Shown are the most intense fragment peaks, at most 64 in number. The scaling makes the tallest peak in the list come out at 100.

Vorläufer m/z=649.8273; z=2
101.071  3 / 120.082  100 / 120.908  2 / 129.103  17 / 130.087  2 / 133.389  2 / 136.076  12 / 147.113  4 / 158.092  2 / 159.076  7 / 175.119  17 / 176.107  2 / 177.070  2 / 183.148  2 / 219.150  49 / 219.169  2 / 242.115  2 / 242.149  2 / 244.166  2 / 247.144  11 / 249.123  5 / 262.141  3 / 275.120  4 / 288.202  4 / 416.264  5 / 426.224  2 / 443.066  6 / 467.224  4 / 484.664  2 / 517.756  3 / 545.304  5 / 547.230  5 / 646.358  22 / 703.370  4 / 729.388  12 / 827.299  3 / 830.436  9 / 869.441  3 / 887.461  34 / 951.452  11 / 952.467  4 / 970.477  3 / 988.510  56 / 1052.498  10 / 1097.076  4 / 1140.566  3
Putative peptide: VFTGTM(+15.99)TEQLR - 99%
Formula: C55H91N15O19S; Calculated mass: 1297.6336 Da; Precursor mass error: +4.9 ppm; Explained intensity: 79%; Cleavages seen: 7 of 10; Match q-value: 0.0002; Source protein: Glycerol kinase (glpK, A0A0B7GW15); Residues: 468-478; Precursor neutral mass: 1297.640 Da
Identified fragments:
y1: 175.119
y2: 288.202
y3: 416.264
y4: 545.304
y5: 646.358
y8: 951.452
y9: 1052.498
b2: 247.144
y1-NH3: 158.092
y6-CH4SO: 729.388
y7-CH4SO: 830.436
y8-CH4SO: 887.461
y8-H2O(2+): 467.224
y9-CH4SO: 988.510
y9-H2O(2+): 517.756
a2: 219.150
int(TG): 159.076
int(QL): 242.149
int(FT): 249.123
immonium Q: 101.071
immonium F: 120.082

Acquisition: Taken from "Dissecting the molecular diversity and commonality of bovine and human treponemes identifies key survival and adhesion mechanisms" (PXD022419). The sample: material: cell pellet. The proteins were cleaved with trypsin. Source instrument: Q Exactive.